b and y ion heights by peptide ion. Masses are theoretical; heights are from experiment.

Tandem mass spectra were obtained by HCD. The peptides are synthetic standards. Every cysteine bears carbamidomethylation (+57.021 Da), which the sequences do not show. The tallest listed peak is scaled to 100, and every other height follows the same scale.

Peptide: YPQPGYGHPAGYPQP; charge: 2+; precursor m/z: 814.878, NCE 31
mz:116.0706 int:17 [y1]
mz:244.1292 int:7 [y2]
mz:261.1234 int:32 [b2]
mz:341.1819 int:81 [y3]
mz:389.1819 int:58 [b3]
mz:486.2347 int:6 [b4]
mz:534.7485 int:8 [b10^2+]
mz:543.2562 int:5 [b5]
mz:563.2593 int:37 [b11^2+]
mz:644.7909 int:36 [b12^2+]
mz:729.3566 int:24 [y7]
mz:757.3466 int:22 [b14^2+]
mz:866.4155 int:6 [y8]
mz:900.3999 int:100 [b8]
mz:1068.4897 int:9 [b10]
mz:1125.5112 int:69 [b11]
mz:1240.5746 int:70 [y12]
mz:1288.5746 int:77 [b12]

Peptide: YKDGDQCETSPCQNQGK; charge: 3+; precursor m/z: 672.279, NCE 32
mz:147.1128 int:2 [y1]
mz:204.1343 int:10 [y2]
mz:292.1656 int:12 [b2]
mz:332.1928 int:4 [y3]
mz:354.1534 int:2 [b6^2+]
mz:367.6661 int:3 [y6^2+]
mz:407.1925 int:4 [b3]
mz:416.1925 int:80 [y7^2+]
mz:434.1687 int:5 [b7^2+]
mz:446.2358 int:13 [y4]
mz:459.7085 int:11 [y8^2+]
mz:498.6900 int:4 [b8^2+]
mz:549.2139 int:4 [b9^2+]
mz:574.2944 int:11 [y5]
mz:579.2409 int:7 [b5]
mz:592.7299 int:2 [b10^2+]
mz:707.2995 int:7 [b6]
mz:734.3250 int:23 [y6]
mz:776.3118 int:2 [y13^2+]
mz:831.3777 int:100 [y7]
mz:867.3301 int:9 [b7]
mz:918.4098 int:27 [y8]
mz:926.3834 int:2 [y16^2+]
mz:996.3727 int:10 [b8]
mz:1019.4575 int:15 [y9]
mz:1097.4204 int:6 [b9]
mz:1148.5001 int:5 [y10]
mz:1184.4524 int:8 [b10]

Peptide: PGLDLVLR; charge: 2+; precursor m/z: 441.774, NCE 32
mz:155.0815 int:36 [b2]
mz:175.1190 int:18 [y1]
mz:268.1656 int:8 [b3]
mz:288.2030 int:6 [y2]
mz:383.1925 int:11 [b4]
mz:387.2714 int:11 [y3]
mz:496.2766 int:2 [b5]
mz:500.3555 int:34 [y4]
mz:595.3450 int:1 [b6]
mz:615.3824 int:35 [y5]
mz:728.4665 int:27 [y6]
mz:785.4880 int:100 [y7]

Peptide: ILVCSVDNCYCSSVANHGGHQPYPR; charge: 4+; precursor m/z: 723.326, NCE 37
mz:175.1190 int:16 [y1]
mz:227.1754 int:100 [b2]
mz:272.1717 int:30 [y2]
mz:326.2438 int:12 [b3]
mz:435.2350 int:5 [y3]
mz:456.2278 int:7 [y8^2+]
mz:486.2745 int:7 [b4]
mz:524.7572 int:29 [y9^2+]
mz:532.2878 int:94 [y4]
mz:556.2549 int:4 [y15^3+]
mz:581.7787 int:13 [y10^2+]
mz:617.2972 int:25 [y11^2+]
mz:660.3464 int:23 [y5]
mz:666.8314 int:14 [y12^2+]
mz:672.3749 int:7 [b6]
mz:710.3475 int:29 [y13^2+]
mz:744.3191 int:5 [b20^3+]
mz:753.8635 int:45 [y14^2+]
mz:787.4019 int:8 [b7]
mz:797.4053 int:13 [y6]
mz:833.8788 int:48 [y15^2+]
mz:854.4268 int:19 [y7]
mz:901.4448 int:5 [b8]
mz:911.4482 int:72 [y8]
mz:915.4105 int:20 [y16^2+]
mz:995.4258 int:8 [y17^2+]
mz:1048.5071 int:33 [y9]
mz:1052.4473 int:6 [y18^2+]
mz:1061.4755 int:9 [b9]
mz:1109.9607 int:10 [y19^2+]
mz:1159.4949 int:3 [y20^2+]
mz:1162.5500 int:20 [y10]
mz:1233.5872 int:27 [y11]
mz:1332.6556 int:5 [y12]
mz:1419.6876 int:3 [y13]
mz:1506.7196 int:4 [y14]
mz:1666.7502 int:2 [y15]

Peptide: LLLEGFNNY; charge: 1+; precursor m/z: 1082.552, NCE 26
mz:182.0812 int:2 [y1]
mz:227.1754 int:62 [b2]
mz:296.1241 int:38 [y2]
mz:340.2595 int:44 [b3]
mz:410.1670 int:71 [y3]
mz:469.3021 int:56 [b4]
mz:526.3235 int:45 [b5]
mz:557.2354 int:44 [y4]
mz:614.2569 int:77 [y5]
mz:673.3920 int:100 [b6]
mz:743.2995 int:81 [y6]
mz:787.4349 int:58 [b7]
mz:856.3835 int:93 [y7]
mz:901.4778 int:60 [b8]
mz:969.4677 int:6 [y8]

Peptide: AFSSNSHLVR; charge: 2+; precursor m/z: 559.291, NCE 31
mz:175.1190 int:16 [y1]
mz:219.1128 int:31 [b2]
mz:274.1874 int:12 [y2]
mz:306.1448 int:10 [b3]
mz:306.1848 int:3 [y5^2+]
mz:363.2063 int:5 [y6^2+]
mz:387.2714 int:11 [y3]
mz:406.7223 int:12 [y7^2+]
mz:450.2383 int:54 [y8^2+]
mz:523.7725 int:28 [y9^2+]
mz:611.3624 int:18 [y5]
mz:725.4053 int:22 [y6]
mz:731.3107 int:4 [b7]
mz:812.4373 int:33 [y7]
mz:844.3948 int:3 [b8]
mz:899.4694 int:100 [y8]
mz:943.4632 int:4 [b9]
mz:1046.5377 int:3 [y9]

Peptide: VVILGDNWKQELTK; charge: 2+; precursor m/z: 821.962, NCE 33
mz:147.1128 int:11 [y1]
mz:199.1441 int:100 [b2]
mz:248.1605 int:18 [y2]
mz:312.2282 int:49 [b3]
mz:361.2445 int:8 [y3]
mz:425.3122 int:3 [b4]
mz:490.2871 int:7 [y4]
mz:523.7851 int:4 [y8^2+]
mz:581.2986 int:4 [y9^2+]
mz:597.3607 int:1 [b6]
mz:609.8093 int:18 [y10^2+]
mz:618.3457 int:15 [y5]
mz:666.3513 int:36 [y11^2+]
mz:722.8934 int:35 [y12^2+]
mz:746.4407 int:15 [y6]
mz:772.4276 int:7 [y13^2+]
mz:897.4828 int:2 [b8]
mz:932.5200 int:8 [y7]
mz:1046.5629 int:11 [y8]
mz:1153.6365 int:1 [b10]
mz:1161.5898 int:9 [y9]
mz:1218.6113 int:54 [y10]
mz:1282.6790 int:4 [b11]
mz:1331.6954 int:29 [y11]
mz:1395.7631 int:2 [b12]
mz:1444.7794 int:14 [y12]

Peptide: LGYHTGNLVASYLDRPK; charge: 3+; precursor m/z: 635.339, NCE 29
mz:147.1128 int:5 [y1]
mz:171.1128 int:4 [b2]
mz:200.6370 int:4 [y3^2+]
mz:244.1656 int:5 [y2]
mz:314.6925 int:4 [y5^2+]
mz:372.1772 int:4 [b7^2+]
mz:396.2242 int:12 [y6^2+]
mz:400.2667 int:16 [y3]
mz:428.7192 int:15 [b8^2+]
mz:439.7402 int:19 [y7^2+]
mz:471.2350 int:7 [b4]
mz:475.2587 int:20 [y8^2+]
mz:478.2534 int:9 [b9^2+]
mz:513.7720 int:4 [b10^2+]
mz:515.2936 int:27 [y4]
mz:524.7929 int:5 [y9^2+]
mz:572.2827 int:7 [b5]
mz:628.3777 int:46 [y5]
mz:666.8671 int:4 [y12^2+]
mz:717.3910 int:14 [y13^2+]
mz:743.3471 int:35 [b7]
mz:785.9205 int:12 [y14^2+]
mz:791.4410 int:32 [y6]
mz:830.9257 int:7 [b15^2+]
mz:856.4312 int:86 [b8]
mz:867.4521 int:3 [y15^2+]
mz:878.4730 int:59 [y7]
mz:895.9628 int:4 [y16^2+]
mz:949.5101 int:100 [y8]
mz:955.4996 int:20 [b9]
mz:1026.5367 int:9 [b10]
mz:1048.5786 int:7 [y9]
mz:1113.5687 int:7 [b11]

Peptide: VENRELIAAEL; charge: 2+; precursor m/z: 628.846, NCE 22
mz:132.1019 int:8 [y1]
mz:229.1183 int:5 [b2]
mz:261.1445 int:33 [y2]
mz:332.1816 int:21 [y3]
mz:371.1981 int:2 [b6^2+]
mz:403.2187 int:23 [y4]
mz:427.7402 int:5 [b7^2+]
mz:463.2587 int:36 [b8^2+]
mz:498.7773 int:61 [b9^2+]
mz:516.3028 int:7 [y5]
mz:563.2986 int:88 [b10^2+]
mz:741.3890 int:18 [b6]
mz:854.4730 int:77 [b7]
mz:925.5101 int:65 [b8]
mz:996.5472 int:100 [b9]
mz:1028.5735 int:6 [y9]
mz:1125.5898 int:28 [b10]

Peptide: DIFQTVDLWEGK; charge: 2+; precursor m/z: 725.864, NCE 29
mz:147.1128 int:5 [y1]
mz:204.1343 int:26 [y2]
mz:229.1183 int:54 [b2]
mz:333.1768 int:23 [y3]
mz:376.1867 int:18 [b3]
mz:504.2453 int:6 [b4]
mz:519.2562 int:32 [y4]
mz:538.2745 int:4 [y9^2+]
mz:605.2930 int:8 [b5]
mz:611.8088 int:14 [y10^2+]
mz:632.3402 int:19 [y5]
mz:704.3614 int:3 [b6]
mz:747.3672 int:39 [y6]
mz:819.3883 int:1 [b7]
mz:846.4356 int:42 [y7]
mz:932.4724 int:2 [b8]
mz:947.4833 int:100 [y8]
mz:1075.5419 int:29 [y9]
mz:1118.5516 int:2 [b9]
mz:1222.6102 int:22 [y10]

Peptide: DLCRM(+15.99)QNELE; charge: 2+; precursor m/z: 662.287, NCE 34
mz:148.0604 int:100 [y1]
mz:229.1183 int:50 [b2]
mz:261.1445 int:94 [y2]
mz:389.1489 int:8 [b3]
mz:410.6757 int:10 [b6^2+]
mz:467.6971 int:48 [b7^2+]
mz:532.2184 int:88 [b8^2+]
mz:545.2501 int:23 [b4]
mz:692.2855 int:17 [b5]
mz:820.3440 int:31 [b6]
mz:934.3870 int:25 [b7]
mz:1063.4296 int:69 [b8]
mz:1095.4558 int:6 [y8]
mz:1176.5135 int:4 [b9]